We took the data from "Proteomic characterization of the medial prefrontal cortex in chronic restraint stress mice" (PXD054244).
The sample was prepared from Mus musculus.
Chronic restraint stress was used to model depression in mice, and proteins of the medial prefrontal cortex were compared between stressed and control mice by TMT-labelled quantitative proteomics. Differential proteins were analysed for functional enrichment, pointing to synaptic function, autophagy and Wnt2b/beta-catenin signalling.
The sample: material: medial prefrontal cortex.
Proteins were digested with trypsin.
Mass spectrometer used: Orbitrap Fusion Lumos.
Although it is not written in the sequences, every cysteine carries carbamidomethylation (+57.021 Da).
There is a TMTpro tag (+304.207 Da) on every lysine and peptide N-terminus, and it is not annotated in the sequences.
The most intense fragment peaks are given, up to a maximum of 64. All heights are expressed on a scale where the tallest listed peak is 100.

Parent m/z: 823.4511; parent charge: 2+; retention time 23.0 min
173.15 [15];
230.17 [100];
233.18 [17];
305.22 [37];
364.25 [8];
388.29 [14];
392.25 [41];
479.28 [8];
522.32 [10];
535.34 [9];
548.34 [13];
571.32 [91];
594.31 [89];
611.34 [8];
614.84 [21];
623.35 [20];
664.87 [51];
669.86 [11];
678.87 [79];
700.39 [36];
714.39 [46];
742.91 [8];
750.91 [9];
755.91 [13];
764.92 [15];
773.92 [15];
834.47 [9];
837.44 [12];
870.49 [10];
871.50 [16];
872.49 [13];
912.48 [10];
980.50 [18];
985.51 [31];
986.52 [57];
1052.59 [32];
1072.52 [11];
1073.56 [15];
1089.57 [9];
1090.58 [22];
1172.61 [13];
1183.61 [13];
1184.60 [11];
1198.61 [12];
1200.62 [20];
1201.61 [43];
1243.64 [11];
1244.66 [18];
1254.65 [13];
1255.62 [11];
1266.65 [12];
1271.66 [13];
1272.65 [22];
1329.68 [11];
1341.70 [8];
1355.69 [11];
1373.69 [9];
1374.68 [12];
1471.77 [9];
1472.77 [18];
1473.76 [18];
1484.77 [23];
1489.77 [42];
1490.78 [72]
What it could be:
#1 SSDKDSQATV, 99%
Share of listed intensity explained: 33%; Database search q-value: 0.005; Neutral mass: 1644.888 Da; Order taken from the database: K4-D5
Marked peaks: intact tag (305.22); a1 (364.25); b1 (392.25); b2 (479.28); b5^2 (571.32); b3 (594.31); b6^2 (614.84); b7-H2O^2 (669.86); b7^2 (678.87); b8^2 (714.39); b9^2 (764.92); y7 (1052.59); y9 (1254.65)